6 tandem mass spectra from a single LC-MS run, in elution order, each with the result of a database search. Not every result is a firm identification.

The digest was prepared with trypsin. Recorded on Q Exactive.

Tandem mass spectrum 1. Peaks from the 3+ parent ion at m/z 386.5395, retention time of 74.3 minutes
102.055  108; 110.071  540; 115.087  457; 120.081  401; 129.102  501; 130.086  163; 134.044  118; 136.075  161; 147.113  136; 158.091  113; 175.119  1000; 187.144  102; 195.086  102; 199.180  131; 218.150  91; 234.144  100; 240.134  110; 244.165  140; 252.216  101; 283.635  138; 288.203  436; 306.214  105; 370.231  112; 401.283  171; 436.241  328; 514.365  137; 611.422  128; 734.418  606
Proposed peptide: unidentified

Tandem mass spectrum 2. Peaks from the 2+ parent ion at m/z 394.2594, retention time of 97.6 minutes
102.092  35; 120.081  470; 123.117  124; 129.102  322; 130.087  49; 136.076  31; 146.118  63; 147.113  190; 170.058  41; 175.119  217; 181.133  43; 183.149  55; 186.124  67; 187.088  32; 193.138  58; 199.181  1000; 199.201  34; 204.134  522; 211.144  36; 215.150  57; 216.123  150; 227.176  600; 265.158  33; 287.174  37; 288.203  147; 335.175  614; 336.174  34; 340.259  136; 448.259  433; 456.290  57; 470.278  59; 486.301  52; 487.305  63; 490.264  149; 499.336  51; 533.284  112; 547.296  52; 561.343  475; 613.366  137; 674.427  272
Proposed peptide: LILVMAK
Assignment confidence: 55%
Fragment annotation:
ion	m/z
y1-H2O	129.102
y1-NH3	130.087
y1	147.113
a2	199.181
y4-NH3^2	216.123
b2	227.176
b3	340.259
y4	448.259
y5	561.343
y6	674.427

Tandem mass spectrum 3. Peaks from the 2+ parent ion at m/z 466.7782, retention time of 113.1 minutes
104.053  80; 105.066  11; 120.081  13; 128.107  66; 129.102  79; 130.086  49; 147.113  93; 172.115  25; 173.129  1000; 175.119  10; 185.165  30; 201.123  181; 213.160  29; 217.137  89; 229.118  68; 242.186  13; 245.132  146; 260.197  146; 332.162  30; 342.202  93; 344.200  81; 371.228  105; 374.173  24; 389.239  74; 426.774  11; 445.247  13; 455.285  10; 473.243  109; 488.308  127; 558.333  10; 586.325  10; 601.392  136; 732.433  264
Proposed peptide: AIM(ox)LVELK
Assignment confidence: 90%
Fragment annotation:
ion	m/z
immonium M	104.053
y1-H2O	129.102
y1-NH3	130.086
y1	147.113
y2-H2O	242.186
y2	260.197
b3	332.162
internal LVE	342.202
y3-H2O	371.228
y3	389.239
b4	445.247
internal LVEL	455.285
y4	488.308
y5	601.392

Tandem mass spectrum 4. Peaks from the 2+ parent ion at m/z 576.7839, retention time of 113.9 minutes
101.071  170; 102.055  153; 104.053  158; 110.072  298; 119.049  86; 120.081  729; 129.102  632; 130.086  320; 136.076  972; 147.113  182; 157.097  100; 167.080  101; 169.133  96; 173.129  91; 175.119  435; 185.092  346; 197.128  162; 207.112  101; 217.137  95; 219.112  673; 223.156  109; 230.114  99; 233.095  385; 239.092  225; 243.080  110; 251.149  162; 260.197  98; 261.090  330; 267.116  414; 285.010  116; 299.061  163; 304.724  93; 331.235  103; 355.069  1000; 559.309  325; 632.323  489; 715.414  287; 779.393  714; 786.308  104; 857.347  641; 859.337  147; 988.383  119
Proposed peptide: not identified

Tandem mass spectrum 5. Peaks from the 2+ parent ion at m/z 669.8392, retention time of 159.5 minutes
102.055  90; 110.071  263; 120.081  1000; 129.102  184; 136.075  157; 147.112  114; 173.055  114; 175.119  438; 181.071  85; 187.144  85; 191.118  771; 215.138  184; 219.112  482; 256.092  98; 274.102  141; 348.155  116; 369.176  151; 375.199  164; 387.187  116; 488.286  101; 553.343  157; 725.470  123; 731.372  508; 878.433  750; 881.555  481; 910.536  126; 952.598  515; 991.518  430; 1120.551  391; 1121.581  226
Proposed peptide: AFELFEELQGR
Assignment confidence: 85%
Fragment annotation:
ion	m/z
immonium E	102.055
immonium F	120.081
y1	175.119
a2	191.118
b2	219.112
b3	348.155
y6	731.372
y7	878.433
y8	991.518
y9	1120.551

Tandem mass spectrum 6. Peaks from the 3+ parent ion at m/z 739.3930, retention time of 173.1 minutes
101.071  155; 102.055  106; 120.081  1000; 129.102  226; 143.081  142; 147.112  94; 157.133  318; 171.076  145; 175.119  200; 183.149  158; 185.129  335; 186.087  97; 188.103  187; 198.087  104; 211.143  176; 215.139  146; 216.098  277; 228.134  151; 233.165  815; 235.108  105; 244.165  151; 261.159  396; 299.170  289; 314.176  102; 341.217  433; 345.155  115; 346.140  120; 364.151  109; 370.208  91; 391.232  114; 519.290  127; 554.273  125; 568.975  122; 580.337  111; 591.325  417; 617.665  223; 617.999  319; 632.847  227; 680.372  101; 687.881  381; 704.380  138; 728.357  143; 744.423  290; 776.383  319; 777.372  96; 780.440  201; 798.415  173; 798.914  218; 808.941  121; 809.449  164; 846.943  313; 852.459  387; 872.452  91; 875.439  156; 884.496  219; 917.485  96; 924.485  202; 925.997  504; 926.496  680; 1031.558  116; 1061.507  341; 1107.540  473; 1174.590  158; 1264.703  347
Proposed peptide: no peptide assigned